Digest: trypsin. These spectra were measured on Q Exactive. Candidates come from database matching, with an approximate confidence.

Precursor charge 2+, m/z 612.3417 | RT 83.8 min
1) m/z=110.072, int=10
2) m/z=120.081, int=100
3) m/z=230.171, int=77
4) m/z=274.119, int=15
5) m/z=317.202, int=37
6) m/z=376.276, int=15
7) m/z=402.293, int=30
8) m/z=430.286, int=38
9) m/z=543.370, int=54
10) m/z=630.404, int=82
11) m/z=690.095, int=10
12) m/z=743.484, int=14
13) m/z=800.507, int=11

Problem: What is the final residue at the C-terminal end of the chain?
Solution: Phenylalanine, F.

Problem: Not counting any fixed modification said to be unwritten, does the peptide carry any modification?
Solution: Yes. Modification entry: a TMT 6/10/11-plex tag on the N-terminus.

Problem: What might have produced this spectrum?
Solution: (+229.16)-SLLSLGSGNF (99%)

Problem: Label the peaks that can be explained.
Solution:
120.081: Imm-F
630.404: b4
230.171: whole tag
543.370: b3
430.286: b2
317.202: b1
402.293: a2
743.484: b5
800.507: b6

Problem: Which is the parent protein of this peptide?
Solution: Dehydrogenase/reductase (SDR family) member 1 (dhrs1, Q6GQN9), residues 301 to 310.

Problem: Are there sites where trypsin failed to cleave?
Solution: There are none.

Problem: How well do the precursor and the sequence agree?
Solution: Calculated m/z: 612.3453; error: -5.9 ppm.

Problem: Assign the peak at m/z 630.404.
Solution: Assignment for m/z 630.404: b4, i.e. the first 4 residues (SLLS), charge 1+.